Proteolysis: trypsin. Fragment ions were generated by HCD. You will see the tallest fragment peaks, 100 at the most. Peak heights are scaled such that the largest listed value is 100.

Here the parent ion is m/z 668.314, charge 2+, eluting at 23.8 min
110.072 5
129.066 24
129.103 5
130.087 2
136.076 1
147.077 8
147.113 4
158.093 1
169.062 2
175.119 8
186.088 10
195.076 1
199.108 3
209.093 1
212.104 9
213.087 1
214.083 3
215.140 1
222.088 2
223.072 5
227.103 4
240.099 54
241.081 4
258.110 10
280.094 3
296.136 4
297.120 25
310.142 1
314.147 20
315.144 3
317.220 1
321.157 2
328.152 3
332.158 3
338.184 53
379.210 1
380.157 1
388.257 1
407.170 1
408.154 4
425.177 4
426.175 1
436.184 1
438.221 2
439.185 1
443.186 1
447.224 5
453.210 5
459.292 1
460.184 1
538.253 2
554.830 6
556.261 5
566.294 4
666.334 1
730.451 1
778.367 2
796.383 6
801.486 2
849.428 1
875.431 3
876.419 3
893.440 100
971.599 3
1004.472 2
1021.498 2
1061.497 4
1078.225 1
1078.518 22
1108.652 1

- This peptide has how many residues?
  Its length is 11 residues.

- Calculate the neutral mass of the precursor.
  1334.613 Da, calculated as (m/z − 1.00728) × 2.

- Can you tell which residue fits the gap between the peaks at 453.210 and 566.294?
  That is a gap of 113.084, so it matches leucine or isoleucine (L/I) (residue mass 113.084).

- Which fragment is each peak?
  y1 +R at 175.12 | y2 +Y at 338.18 | y3 +D at 453.21 | y4 +L at 566.29 | y6 +ET at 796.38 | y7 +P at 893.44 | y7(2+) at 447.22 | y8 +Q at 1021.50 | y9 +G at 1078.52 | b2 +EQ at 258.11 | b4 +GQ at 443.19 | y1-NH3 at 158.09 | y2-NH3 at 321.16 | y3-NH3 at 436.18 | y7-H2O at 875.43 | y7-NH3 at 876.42 | y7-H2O(2+) at 438.22 | y8-NH3 at 1004.47 | y9-NH3 at 1061.50 | b2-H2O at 240.10 | b2-NH3 at 241.08 | b3-H2O at 297.12 | b4-H2O at 425.18 | internal QG at 186.09 | internal PE-CO at 199.11 | internal PE-H2O at 209.09 | internal TL at 215.14 | internal PE at 227.10 | internal PET-H2O at 310.14 | internal QGQ at 314.15 | internal PET at 328.15 | internal PETLD at 556.26 | imm. Y at 136.08

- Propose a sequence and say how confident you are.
  EQGQPETLDYR (0.99)

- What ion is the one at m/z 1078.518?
  m/z 1078.518 represents y9, namely the last 9 residues (GQPETLDYR), charge 1+.

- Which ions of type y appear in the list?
  y1, y2, y3, y4, y6, y7, y8 and y9.

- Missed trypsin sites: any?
  Zero missed sites.

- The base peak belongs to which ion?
  Peak m/z 893.440 -> y7: the last 7 residues (PETLDYR), charge 1+.